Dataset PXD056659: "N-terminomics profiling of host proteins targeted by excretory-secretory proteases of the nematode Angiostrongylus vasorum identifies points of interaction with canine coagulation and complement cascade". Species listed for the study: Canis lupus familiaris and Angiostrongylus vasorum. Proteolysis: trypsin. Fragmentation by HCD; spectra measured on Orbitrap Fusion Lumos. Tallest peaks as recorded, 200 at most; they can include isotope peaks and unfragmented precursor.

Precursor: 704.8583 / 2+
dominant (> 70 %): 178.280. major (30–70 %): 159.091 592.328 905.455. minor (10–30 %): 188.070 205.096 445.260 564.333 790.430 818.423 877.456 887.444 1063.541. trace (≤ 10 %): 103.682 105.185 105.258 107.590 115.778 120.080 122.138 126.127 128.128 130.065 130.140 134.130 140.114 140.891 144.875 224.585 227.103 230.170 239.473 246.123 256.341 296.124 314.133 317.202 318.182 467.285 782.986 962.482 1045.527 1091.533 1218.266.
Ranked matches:
#1 [TMT6plex]-SQFPESWLW: 99%
PTMs: a TMT 6/10/11-plex tag on the N-terminus; Formula: C66[13C]4H94N13[15N]O17; Calculated mass: 1407.7026 Da; Mass error: -0.4 ppm; Intensity explained: 66%; Backbone bonds with an ion: 7 of 8; Residues the ladder does not order: P4-E5
Fragment assignments: 592.33 [b(3)] | 159.09 [Imm-W] | 905.46 [b(6)] | 887.44 [b(6)-H2O] | 445.26 [b(2)] | 818.42 [b(5)] | 1063.54 [a(7)] | 564.33 [a(3)] | 205.10 [y(1)] | 877.46 [a(6)] | 790.43 [a(5)] | 296.12 [int(PES-H2O)] | 1091.53 [b(7)] | 317.20 [b(1)] | 120.08 [Imm-F] | 230.17 [tag ion] | 227.10 [int(PE)] | 318.18 [y(2)] | 314.13 [int(PES)] | 128.13 [reporter] | 126.13 [reporter] | 130.14 [reporter]